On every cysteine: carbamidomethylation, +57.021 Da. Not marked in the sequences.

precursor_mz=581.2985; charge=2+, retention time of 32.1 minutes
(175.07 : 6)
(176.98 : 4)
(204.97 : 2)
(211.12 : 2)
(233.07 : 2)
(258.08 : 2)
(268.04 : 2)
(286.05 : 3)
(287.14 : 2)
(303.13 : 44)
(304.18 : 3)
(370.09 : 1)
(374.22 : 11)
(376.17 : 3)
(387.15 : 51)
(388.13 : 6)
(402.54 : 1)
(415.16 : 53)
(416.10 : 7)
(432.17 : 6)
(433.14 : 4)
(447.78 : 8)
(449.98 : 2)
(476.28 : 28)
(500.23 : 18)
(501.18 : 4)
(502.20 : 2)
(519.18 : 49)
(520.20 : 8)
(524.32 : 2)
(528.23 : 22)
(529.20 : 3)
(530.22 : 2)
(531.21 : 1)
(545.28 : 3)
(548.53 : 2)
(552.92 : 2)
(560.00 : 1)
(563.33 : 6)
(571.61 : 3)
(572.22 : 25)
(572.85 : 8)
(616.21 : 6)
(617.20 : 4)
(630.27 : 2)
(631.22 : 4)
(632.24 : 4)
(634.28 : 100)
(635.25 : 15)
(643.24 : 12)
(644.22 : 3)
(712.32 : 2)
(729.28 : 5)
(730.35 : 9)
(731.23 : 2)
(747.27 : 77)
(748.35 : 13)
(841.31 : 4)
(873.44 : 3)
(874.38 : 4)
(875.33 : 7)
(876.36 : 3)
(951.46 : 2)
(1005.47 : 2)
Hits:
1. [Gln->pyro-Glu]-QVGFIDSEKR: very strong, 99%
PTMs: cyclisation to pyroglutamate on the N-terminus | Precursor error: -0.1 ppm | Matched intensity: 85% | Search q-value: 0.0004 | Measured neutral mass: 1160.582 Da | Order not shown by the fragments: Q1-V2
Ion assignments:
(175.07 : 6) (y_1)
(176.98 : 4) (?)
(204.97 : 2) (?)
(211.12 : 2) (?)
(233.07 : 2) (?)
(258.08 : 2) (?)
(268.04 : 2) (b_3)
(286.05 : 3) (y_2-NH3)
(287.14 : 2) (?)
(303.13 : 44) (y_2)
(304.18 : 3) (?)
(370.09 : 1) (?)
(374.22 : 11) (y_6++)
(376.17 : 3) (?)
(387.15 : 51) (a_4)
(388.13 : 6) (?)
(402.54 : 1) (?)
(415.16 : 53) (b_4)
(416.10 : 7) (b_4 iso1)
(432.17 : 6) (y_3)
(433.14 : 4) (?)
(447.78 : 8) (y_7++)
(449.98 : 2) (?)
(476.28 : 28) (y_8++)
(500.23 : 18) (a_5)
(501.18 : 4) (?)
(502.20 : 2) (?)
(519.18 : 49) (y_4)
(520.20 : 8) (y_4 iso1)
(524.32 : 2) (?)
(528.23 : 22) (b_5)
(529.20 : 3) (b_5 iso1)
(530.22 : 2) (?)
(531.21 : 1) (?)
(545.28 : 3) (?)
(548.53 : 2) (?)
(552.92 : 2) (?)
(560.00 : 1) (?)
(563.33 : 6) (?)
(571.61 : 3) (?)
(572.22 : 25) (precursor-H2O++)
(572.85 : 8) (?)
(616.21 : 6) (y_5-H2O)
(617.20 : 4) (?)
(630.27 : 2) (?)
(631.22 : 4) (?)
(632.24 : 4) (?)
(634.28 : 100) (y_5)
(635.25 : 15) (y_5 iso1)
(643.24 : 12) (b_6)
(644.22 : 3) (b_6 iso1)
(712.32 : 2) (b_7-H2O)
(729.28 : 5) (y_6-H2O)
(730.35 : 9) (b_7 or y_6-NH3)
(731.23 : 2) (?)
(747.27 : 77) (y_6)
(748.35 : 13) (y_6 iso1)
(841.31 : 4) (b_8-H2O)
(873.44 : 3) (?)
(874.38 : 4) (?)
(875.33 : 7) (?)
(876.36 : 3) (?)
(951.46 : 2) (y_8)
(1005.47 : 2) (?)

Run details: Experimental condition: run type: standard; material: synthetic tryptic peptide pool. Mass spectrometer: Orbitrap Fusion ETD. Fragmentation method: CID. Fragment masses are of low resolution, good to about 0.5 m/z. The sample consists of synthetic peptides.